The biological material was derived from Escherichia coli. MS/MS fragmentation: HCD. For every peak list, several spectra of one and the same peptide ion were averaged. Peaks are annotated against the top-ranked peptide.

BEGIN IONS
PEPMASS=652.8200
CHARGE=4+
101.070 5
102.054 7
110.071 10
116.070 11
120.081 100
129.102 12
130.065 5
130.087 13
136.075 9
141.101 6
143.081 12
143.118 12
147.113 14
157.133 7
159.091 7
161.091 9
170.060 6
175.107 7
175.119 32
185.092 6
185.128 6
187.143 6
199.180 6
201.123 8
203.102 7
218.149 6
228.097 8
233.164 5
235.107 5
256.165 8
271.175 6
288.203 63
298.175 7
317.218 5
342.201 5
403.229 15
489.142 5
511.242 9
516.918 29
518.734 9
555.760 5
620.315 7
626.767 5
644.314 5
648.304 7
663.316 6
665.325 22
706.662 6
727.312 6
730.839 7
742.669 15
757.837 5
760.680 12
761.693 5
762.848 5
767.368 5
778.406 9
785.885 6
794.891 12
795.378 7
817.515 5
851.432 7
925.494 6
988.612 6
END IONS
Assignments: 102.054 -> imm E; 120.081 -> imm F; 157.133 -> internal IA-CO; 161.091 -> a2+; 175.119 -> y1+; 185.128 -> internal IA; 201.123 -> internal TV; 228.097 -> b3-H2O+; 271.175 -> y2-NH3+; 288.203 -> y2+; 403.229 -> y3+; 665.325 -> y5+; 778.406 -> y6+
Top hit: STGIADTVLFGPEPEFFLFDDIR with a sodium ion in place of a proton (+21.982 Da); the site is not settled
Assignment confidence: 0.90
Source protein: Glutamine synthetase (glnA, P0A9C5) | Organism: Escherichia coli